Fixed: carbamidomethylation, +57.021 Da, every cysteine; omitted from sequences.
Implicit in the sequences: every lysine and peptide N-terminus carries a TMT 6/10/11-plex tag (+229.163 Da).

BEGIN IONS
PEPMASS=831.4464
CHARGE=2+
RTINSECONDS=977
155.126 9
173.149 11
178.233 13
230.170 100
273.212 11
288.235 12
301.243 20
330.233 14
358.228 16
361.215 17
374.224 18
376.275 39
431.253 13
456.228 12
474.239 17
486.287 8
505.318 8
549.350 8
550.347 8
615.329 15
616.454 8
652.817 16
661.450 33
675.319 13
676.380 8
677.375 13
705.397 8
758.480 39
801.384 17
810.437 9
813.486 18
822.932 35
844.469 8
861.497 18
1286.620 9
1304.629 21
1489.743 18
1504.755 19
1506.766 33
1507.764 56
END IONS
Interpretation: QQEADRAEEK
Reliability: almost certain
Mods: only the fixed ones
Formula: C63[13C]8H118N18[15N]2O25
Calculated monoisotopic mass: 1660.8786 Da
Share of listed intensity explained: 38%
Cleavages seen: 7 of 9
From protein: Sphingomyelin phosphodiesterase 2 (Smpd2, Q9ET64)
Organism: Rattus norvegicus
What each peak is: 230.170 tag ion; 330.233 a1; 358.228 b1; 376.275 y1; 431.253 y5++; 486.287 b2; 505.318 y2; 615.329 b3; 705.397 y4; 822.932 parent-NH3++; 844.469 y5-NH3; 861.497 y5; 1286.620 b9

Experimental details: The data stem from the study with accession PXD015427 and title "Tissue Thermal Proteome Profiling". Source organism: Rattus norvegicus. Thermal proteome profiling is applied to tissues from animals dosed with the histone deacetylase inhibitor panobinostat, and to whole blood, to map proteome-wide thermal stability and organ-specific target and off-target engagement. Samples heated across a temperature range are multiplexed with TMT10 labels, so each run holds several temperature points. Enzyme: trypsin. The measurements used Q Exactive as the mass spectrometer and HCD for fragmentation.